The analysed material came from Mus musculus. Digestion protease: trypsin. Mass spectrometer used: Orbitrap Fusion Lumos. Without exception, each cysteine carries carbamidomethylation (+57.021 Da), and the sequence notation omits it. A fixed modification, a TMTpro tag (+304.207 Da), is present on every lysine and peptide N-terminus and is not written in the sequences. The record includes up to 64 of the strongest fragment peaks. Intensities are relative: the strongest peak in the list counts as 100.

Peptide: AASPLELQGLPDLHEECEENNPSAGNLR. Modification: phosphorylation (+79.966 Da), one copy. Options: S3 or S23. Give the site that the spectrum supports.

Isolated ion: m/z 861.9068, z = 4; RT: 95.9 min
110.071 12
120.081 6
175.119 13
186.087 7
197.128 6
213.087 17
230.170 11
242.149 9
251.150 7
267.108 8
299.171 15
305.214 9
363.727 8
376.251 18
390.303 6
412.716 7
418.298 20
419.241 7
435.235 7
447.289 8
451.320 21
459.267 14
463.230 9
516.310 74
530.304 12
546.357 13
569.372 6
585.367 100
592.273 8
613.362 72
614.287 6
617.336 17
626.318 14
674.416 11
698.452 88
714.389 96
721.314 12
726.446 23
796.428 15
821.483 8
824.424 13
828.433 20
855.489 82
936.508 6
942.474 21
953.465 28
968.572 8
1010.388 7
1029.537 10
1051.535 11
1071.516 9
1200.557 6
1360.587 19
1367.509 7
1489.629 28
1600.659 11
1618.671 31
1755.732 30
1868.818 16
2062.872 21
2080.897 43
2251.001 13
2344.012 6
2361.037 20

A fit to y7 at 714.389, y14 at 1618.671 and y18 at 2080.897 is obtained with S3 and not with S23. Modification site S3, peptide AAS(+79.97)PLELQGLPDLHEECEENNPSAGNLR.

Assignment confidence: 99%
Peak assignments:
  110.071 imm(H)
  175.119 y1
  186.087 internal QG
  213.087 internal PD
  242.149 internal LQ
  251.150 internal LH
  267.108 internal HE
  299.171 internal LQG
  305.214 cleaved tag
  376.251 b1
  447.289 b2
  459.267 y4
  463.230 y9-NH3++
  516.310 b3-H3PO4
  530.304 y5
  592.273 y11-NH3++
  613.362 b4-H3PO4
  614.287 b3
  617.336 y6
  714.389 y7
  721.314 internal PDLHEE
  726.446 b5-H3PO4
  796.428 a5
  824.424 b5
  828.433 y8
  855.489 b6-H3PO4
  942.474 y9
  953.465 b6
  968.572 b7-H3PO4
  1071.516 y10
  1200.557 y11
  1360.587 y12
  1489.629 y13
  1600.659 y14-H2O
  1618.671 y14
  1755.732 y15
  1868.818 y16
  2062.872 y18-H2O
  2080.897 y18
  2251.001 y20
  2361.037 y21-H2O